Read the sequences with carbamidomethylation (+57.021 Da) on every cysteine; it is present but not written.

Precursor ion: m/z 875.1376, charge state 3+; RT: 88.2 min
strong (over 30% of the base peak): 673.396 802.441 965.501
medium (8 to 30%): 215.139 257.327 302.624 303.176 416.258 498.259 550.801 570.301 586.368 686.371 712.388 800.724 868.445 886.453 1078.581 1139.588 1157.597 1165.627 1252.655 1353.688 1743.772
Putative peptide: TPTALDISSITGITSSLYESGLLGAR (90%)
Modified residues: none
Monoisotopic mass: 2622.3752 Da
Explained intensity: 77%
Backbone bonds with an ion: 13 of 25
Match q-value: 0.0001
From protein: HMG box domain-containing protein (ASPBRDRAFT_193750, A0A1L9UTP6)
Observed mass: 2622.391 Da
Order not shown by the fragments: T1-I7, I10-G12, G21-L22, G24-R26
Peak identities: y9 at 965.501 | y8 at 802.441 | y7 at 673.396 | y11 at 1165.627 | y12 at 1252.655 | y3 at 303.176 | y10 at 1078.581 | y13 at 1353.688 | b12 at 1157.597 | b12-H2O at 1139.588 | y6 at 586.368 | b9-H2O at 868.445 | b7 at 712.388 | y4 at 416.258 | b9 at 886.453 | int(IT) at 215.139

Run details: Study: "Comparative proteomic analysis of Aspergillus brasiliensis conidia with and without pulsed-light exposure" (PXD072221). The material is from Aspergillus brasiliensis CBS 101740. Conditions of this sample: strain: CBS 101740; material: conidia; treatment: untreated control; dose: 0 J/cm2. For digestion, trypsin was used. The instrument was Q Exactive HF.